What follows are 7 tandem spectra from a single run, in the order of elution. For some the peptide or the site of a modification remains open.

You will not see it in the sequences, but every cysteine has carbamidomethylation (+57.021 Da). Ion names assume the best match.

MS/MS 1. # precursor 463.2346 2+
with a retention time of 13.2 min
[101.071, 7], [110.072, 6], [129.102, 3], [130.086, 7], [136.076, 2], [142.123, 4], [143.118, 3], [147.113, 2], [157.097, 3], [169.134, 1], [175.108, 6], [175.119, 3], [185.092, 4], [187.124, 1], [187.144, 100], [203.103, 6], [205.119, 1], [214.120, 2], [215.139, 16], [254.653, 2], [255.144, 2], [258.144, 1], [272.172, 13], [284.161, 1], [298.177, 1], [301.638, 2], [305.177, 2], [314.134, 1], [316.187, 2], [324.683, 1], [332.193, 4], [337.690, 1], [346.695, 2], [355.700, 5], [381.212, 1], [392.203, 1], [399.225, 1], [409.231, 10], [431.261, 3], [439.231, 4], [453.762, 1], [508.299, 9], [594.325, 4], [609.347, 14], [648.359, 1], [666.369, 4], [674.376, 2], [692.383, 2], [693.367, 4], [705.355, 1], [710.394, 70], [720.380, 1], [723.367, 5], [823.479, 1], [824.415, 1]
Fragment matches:
147.11,y1+
332.19,y3+
431.26,y4+
594.33,y5+
723.37,y6+
824.42,y7+
203.10,b2+
129.10,y1-H2O+
130.09,y1-NH3+
258.14,y2-NH3+
705.36,y6-H2O+
185.09,b2-H2O+
314.13,b3-H2O+
175.11,a2+
101.07,Imm-Q
136.08,Imm-Y
Candidates:
* TTEYVGQK (0.90)
Elemental formula: C40H64N10O15
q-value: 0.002
Termini: one end was not made by the enzyme

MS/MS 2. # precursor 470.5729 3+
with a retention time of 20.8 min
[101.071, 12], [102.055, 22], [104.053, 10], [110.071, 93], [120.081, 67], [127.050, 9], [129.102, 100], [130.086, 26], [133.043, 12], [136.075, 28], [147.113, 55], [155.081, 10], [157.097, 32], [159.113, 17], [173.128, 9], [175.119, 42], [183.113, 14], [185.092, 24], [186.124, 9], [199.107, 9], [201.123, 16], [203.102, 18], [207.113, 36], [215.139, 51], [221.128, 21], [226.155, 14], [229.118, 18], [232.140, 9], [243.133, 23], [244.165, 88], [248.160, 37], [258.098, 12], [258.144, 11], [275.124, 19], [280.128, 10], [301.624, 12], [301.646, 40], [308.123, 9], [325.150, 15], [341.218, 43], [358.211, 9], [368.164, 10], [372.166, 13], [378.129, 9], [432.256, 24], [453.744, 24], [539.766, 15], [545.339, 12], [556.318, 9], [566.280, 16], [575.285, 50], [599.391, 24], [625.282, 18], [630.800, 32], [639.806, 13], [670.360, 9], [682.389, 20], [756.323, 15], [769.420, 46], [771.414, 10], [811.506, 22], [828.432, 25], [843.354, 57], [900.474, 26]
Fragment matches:
175.12,y1+
232.14,y2+
432.26,y4+
545.34,y5+
900.47,y8+
372.17,b3+
368.16,b6++
207.11,a2+
258.14,int SIG
102.06,Imm-E
110.07,Imm-H
120.08,Imm-F
Candidates:
* SFHHPEELSIGR picked at isotope +1 (0.80)
* anything else (0.20)

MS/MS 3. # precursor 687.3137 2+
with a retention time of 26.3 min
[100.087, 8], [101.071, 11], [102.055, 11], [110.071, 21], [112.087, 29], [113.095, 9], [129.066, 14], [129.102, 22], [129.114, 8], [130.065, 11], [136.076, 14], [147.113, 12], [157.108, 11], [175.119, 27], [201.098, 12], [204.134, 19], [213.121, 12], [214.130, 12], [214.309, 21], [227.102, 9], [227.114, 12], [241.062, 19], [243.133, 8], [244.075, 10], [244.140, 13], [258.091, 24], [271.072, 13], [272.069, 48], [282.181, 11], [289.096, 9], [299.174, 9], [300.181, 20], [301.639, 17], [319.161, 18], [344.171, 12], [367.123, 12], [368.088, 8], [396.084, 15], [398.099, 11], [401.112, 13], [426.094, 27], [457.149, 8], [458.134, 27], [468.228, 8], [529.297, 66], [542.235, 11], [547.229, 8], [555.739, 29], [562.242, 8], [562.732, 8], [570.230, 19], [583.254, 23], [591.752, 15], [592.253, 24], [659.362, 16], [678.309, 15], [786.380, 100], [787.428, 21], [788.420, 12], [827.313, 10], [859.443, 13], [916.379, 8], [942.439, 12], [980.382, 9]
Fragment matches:
147.11,y1+
204.13,y2+
319.16,y3+
529.30,y5+
786.38,y7+
289.10,b2+
129.10,y1-H2O+
272.07,b2-NH3+
401.11,b3-NH3+
457.15,b4-H2O+
458.13,b4-NH3+
570.23,b5-H2O+
827.31,b7-H2O+
101.07,a1+
678.31,prec-H2O++
468.23,int IPCP
583.25,int PCPIN(deam)
102.06,Imm-E
Candidates:
* QCEGIPCPIN(deam)GK (0.99)
Elemental formula: C56H92N16O20S2
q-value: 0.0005

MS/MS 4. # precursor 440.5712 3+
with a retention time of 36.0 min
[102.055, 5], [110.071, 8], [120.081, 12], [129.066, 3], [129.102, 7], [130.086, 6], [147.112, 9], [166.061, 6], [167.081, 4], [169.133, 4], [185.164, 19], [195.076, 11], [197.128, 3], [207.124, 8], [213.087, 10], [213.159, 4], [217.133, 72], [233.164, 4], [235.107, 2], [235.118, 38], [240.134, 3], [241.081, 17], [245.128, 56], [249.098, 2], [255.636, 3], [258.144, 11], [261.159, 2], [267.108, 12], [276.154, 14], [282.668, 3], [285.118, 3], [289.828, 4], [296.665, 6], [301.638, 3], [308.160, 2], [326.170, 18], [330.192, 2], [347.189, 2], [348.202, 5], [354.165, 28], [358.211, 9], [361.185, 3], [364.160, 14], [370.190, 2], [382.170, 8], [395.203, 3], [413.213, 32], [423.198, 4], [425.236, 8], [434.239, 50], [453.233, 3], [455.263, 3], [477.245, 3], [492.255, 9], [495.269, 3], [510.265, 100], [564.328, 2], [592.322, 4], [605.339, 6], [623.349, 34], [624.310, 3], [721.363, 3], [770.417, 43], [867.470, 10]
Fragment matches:
147.11,y1+
276.15,y2+
413.21,y3+
510.27,y4+
255.64,y4++
623.35,y5+
770.42,y6+
867.47,y7+
434.24,y7++
241.08,b2+
354.17,b3+
453.23,b4+
129.10,y1-H2O+
130.09,y1-NH3+
258.14,y2-H2O+
395.20,y3-H2O+
492.26,y4-H2O+
605.34,y5-H2O+
425.24,y7-H2O++
102.06,a1+
213.09,a2+
326.17,a3+
169.13,int VP-CO
185.16,int IV-CO
197.13,int VP
207.12,int PH-CO
213.16,int IV
217.13,int PF-CO
233.16,int FL-CO
235.12,int PH
245.13,int PF
249.10,int HE-H2O
261.16,int FL
267.11,int HE
348.20,int LPH
358.21,int PFL
364.16,int PHE
455.26,int PFLP
477.25,int LPHE
495.27,int FLPH
592.32,int PFLPH
721.36,int PFLPHE
110.07,Imm-H
120.08,Imm-F
Candidates:
* EE(-h2o)IVPFLPHEK (0.45)
* E(-h2o)EIVPFLPHEK (0.45)
The doubt is over which residue is modified.

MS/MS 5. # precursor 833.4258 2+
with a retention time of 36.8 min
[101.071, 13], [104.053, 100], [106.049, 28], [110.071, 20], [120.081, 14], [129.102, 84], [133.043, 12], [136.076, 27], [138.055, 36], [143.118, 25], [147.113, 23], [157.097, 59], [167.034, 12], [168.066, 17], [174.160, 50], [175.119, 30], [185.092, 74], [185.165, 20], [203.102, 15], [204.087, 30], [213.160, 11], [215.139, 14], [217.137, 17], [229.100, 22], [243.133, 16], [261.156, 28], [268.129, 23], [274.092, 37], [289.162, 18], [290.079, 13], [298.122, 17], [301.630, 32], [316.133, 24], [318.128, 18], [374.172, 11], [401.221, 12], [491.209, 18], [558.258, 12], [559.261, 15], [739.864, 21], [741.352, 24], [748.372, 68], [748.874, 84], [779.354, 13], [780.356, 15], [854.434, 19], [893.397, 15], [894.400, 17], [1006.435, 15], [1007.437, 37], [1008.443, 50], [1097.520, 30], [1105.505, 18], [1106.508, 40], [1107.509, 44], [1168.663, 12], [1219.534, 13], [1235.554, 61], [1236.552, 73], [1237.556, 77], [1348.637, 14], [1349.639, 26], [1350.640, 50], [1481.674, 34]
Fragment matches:
147.11,y1+
261.16,y2+
491.21,y4+
741.35,y6+
854.43,y7+
1097.52,y9+
748.37,y13++
129.10,y1-H2O+
739.86,y13-NH3++
143.12,a2+
110.07,Imm-H
748.87,y13++ iso1
Candidates:
* GLPSTLNELHLDN(deam)NK (0.65)
* GLPSTLNELHLDNN(deam)K (0.15)
* anything else (0.20)
The doubt is over which residue is modified.

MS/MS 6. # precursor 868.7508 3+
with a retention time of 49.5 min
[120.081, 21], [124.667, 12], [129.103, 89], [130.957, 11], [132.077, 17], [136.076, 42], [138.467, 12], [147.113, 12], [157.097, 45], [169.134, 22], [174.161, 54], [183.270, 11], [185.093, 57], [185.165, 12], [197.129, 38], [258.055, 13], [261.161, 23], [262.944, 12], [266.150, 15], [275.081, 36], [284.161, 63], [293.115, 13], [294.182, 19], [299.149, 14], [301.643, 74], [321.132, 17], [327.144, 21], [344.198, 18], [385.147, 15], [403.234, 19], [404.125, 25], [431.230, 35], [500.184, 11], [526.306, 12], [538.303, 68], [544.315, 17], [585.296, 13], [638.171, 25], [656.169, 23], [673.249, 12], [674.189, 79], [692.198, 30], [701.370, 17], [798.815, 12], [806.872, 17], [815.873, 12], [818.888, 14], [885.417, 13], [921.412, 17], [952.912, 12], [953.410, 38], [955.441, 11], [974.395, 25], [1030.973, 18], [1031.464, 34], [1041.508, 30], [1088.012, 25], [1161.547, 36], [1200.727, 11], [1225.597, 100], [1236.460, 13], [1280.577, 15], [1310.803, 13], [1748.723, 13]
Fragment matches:
147.11,y1+
294.18,y2+
538.30,y4+
701.37,y5+
1041.51,y8+
1225.60,y10+
1030.97,y17++
185.09,b2+
284.16,b3+
431.23,b4+
544.32,b5+
129.10,y1-H2O+
818.89,y14-NH3++
266.15,b3-H2O+
526.31,b5-H2O+
157.10,a2+
403.23,a4+
344.20,int PVF
120.08,Imm-F
136.08,Imm-Y
Candidates:
* SPVFLYEDQN(deam)GKPSPENYPFFK (0.85)
* anything else (0.15)
Elemental formula: C123H170N26O37

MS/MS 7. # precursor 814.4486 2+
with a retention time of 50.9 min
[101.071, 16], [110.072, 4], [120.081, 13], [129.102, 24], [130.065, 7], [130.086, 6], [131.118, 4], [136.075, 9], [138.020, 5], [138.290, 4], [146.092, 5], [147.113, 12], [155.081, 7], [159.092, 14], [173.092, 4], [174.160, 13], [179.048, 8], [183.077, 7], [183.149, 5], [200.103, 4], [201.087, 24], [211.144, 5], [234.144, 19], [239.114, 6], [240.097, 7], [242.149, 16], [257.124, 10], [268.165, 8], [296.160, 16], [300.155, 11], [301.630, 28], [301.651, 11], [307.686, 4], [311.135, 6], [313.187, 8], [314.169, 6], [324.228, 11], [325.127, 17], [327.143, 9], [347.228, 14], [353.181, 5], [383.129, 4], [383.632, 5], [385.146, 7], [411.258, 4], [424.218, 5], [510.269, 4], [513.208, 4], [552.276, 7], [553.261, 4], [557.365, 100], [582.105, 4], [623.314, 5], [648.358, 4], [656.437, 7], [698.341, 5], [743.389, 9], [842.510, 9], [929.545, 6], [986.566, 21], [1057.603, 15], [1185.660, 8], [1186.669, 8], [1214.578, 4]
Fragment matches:
147.11,y1+
234.14,y2+
347.23,y3+
557.37,y5+
656.44,y6+
842.51,y7+
929.55,y8+
986.57,y9+
1057.60,y10+
1185.66,y11+
201.09,b2+
314.17,b3+
698.34,b7+
129.10,y1-H2O+
130.09,y1-NH3+
648.36,y12-H2O++
183.08,b2-H2O+
296.16,b3-H2O+
424.22,b4-H2O+
552.28,b5-H2O+
553.26,b5-NH3+
623.31,b6-H2O+
173.09,a2+
183.15,int PL-CO
200.10,int QA
211.14,int PL
242.15,int LQ
257.12,int QQ
313.19,int ALQ
324.23,int PLL
411.26,int PLLS
101.07,Imm-Q
159.09,Imm-W
1186.67,y11+ iso1
Candidates:
* EALQQAGSWVPLLSK picked at isotope +1 (0.99)
Elemental formula: C74H119N19O22
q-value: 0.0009

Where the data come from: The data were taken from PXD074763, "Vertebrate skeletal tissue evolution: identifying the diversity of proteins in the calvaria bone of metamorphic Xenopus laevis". Sample: Xenopus laevis. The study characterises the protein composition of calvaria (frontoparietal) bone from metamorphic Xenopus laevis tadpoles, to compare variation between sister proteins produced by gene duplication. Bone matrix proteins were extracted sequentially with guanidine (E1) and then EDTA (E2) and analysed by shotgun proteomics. Experimental condition: material: calvaria bone (frontoparietal); time: stage NF60 (metamorphic tadpole). Cleaved with trypsin. Peptides were fragmented with HCD and the spectra were recorded on Q Exactive HF-X.